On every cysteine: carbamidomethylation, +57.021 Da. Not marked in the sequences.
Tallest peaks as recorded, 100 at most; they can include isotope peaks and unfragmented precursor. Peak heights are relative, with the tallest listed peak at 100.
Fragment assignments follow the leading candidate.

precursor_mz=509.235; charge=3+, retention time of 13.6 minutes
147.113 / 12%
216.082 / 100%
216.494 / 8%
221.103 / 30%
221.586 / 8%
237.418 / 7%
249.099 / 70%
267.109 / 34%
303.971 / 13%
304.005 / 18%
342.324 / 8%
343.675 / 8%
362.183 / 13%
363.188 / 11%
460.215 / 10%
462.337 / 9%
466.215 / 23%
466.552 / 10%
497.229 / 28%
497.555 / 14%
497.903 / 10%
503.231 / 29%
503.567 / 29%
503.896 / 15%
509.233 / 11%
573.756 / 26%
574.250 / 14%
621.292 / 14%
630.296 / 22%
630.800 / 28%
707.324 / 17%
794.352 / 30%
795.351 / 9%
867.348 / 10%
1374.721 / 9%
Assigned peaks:
  147.113 y1
  249.099 b2-H2O
  267.109 b2
  362.183 b3-H2O
  466.215 y8^2
  503.231 parent-H2O^3
  503.567 parent-H2O^3 iso1
  509.233 parent^3
  573.756 y10^2
  621.292 y11-H2O^2
  630.296 y11^2
  630.800 y11^2 iso1
  707.324 y6
  794.352 y7
  795.351 y7 iso1
ID: EHLSQHSSQETDK
Confidence: 0.99
Other candidates: none found
Mods: none
Chemical formula: C61H96N20O26
Explained intensity: 52%
Cleavages seen: 6 of 12
Protein match: Secretogranin-2 (SCG2, P20616)
Protein's organism: Bos taurus
Observed mass: 1524.683 Da
Order not shown by the fragments: E1-H2, S4-Q5, S8-D12

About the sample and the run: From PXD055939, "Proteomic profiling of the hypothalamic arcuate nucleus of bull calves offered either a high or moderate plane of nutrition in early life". The sample was prepared from Bos taurus. The sample: material: hypothalamic arcuate nucleus. Proteins were subjected to digestion with trypsin. For these measurements the instrument was Q Exactive HF and fragmentation was done by HCD.